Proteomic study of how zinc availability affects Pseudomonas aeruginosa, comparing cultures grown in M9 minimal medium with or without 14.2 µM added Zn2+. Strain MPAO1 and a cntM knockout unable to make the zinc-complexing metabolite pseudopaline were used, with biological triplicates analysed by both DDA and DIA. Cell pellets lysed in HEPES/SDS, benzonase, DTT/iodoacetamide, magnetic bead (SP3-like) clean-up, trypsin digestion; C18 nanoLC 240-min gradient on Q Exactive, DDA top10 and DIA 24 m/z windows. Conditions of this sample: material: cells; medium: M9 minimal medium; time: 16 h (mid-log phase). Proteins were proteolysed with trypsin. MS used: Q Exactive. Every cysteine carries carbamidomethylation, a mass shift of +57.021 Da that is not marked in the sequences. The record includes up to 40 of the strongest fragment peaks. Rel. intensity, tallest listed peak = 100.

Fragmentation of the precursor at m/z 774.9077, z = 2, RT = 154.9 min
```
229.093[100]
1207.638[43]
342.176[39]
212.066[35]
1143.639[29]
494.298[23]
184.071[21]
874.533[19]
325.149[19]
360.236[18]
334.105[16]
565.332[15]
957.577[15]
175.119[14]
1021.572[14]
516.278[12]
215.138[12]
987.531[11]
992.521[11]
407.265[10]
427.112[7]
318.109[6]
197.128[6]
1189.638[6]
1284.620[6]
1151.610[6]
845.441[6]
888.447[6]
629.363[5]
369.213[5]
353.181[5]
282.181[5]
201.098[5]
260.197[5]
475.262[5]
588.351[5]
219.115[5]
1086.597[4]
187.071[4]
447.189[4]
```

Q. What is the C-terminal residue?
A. Lysine, i.e. K.

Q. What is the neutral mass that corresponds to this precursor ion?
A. Computed: 1547.801 Da. Method: (m/z − 1.00728) × 2.

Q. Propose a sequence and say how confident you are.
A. NNLGEM(ox)VPLASFIK - 99%

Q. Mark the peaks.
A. 187.071 int. GE, 197.128 int. VP, 201.098 a2, 212.066 b2-NH3, 229.093 b2, 260.197 y2, 282.181 int. PLA, 325.149 b3-NH3, 334.105 int. GEM(ox), 342.176 b3, 369.213 int. PLAS, 407.265 y3, 447.189 int. LGEM(ox), 494.298 y4, 516.278 int. PLASF, 565.332 y5, 629.363 int. PLASFI, 874.533 y8, 957.577 y9-CH4SO, 1021.572 y9, 1143.639 y11-CH4SO, 1189.638 y11-H2O, 1207.638 y11

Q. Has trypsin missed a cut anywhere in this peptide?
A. None present.

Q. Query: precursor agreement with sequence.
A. The calculated m/z is 774.9082, so the error is -0.6 ppm.

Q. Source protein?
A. Efflux pump membrane transporter (mexF, Q9I0Y8), residues 803 to 816.

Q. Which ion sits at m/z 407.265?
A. At m/z 407.265: y3, corresponding to the last 3 residues (FIK), charge 1+.